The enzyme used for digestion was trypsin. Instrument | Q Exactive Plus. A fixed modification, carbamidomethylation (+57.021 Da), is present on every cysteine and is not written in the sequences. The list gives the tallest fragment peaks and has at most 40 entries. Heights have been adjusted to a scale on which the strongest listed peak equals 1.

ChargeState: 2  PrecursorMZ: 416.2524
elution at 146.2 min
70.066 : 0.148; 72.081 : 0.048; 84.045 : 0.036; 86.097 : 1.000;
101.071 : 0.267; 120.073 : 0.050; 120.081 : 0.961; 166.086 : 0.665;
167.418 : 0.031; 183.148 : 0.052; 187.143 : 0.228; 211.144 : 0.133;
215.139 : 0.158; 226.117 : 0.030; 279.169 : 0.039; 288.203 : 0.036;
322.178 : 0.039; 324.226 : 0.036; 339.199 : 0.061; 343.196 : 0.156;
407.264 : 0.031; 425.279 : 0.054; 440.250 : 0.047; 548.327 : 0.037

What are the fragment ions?
70.07 [P immonium]; 84.05 [Q-NH3 immonium]; 86.10 [L/I immonium]; 101.07 [Q immonium]; 120.08 [F immonium]; 166.09 [y1]; 183.15 [internal-PL-CO]; 187.14 [a2]; 211.14 [internal-PL]; 215.14 [b2]; 226.12 [internal-QP]; 279.17 [y2]; 324.23 [internal-PLL]; 339.20 [internal-LQP]; 343.20 [b3]; 440.25 [b4]

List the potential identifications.
TLQPLLF (95%)

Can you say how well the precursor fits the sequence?
m/z (calc) = 416.2524; error = +0.1 ppm.

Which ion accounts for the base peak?
Peak m/z 86.097 -> L/I immonium: the immonium ion of leucine or isoleucine.

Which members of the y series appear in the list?
y1 and y2.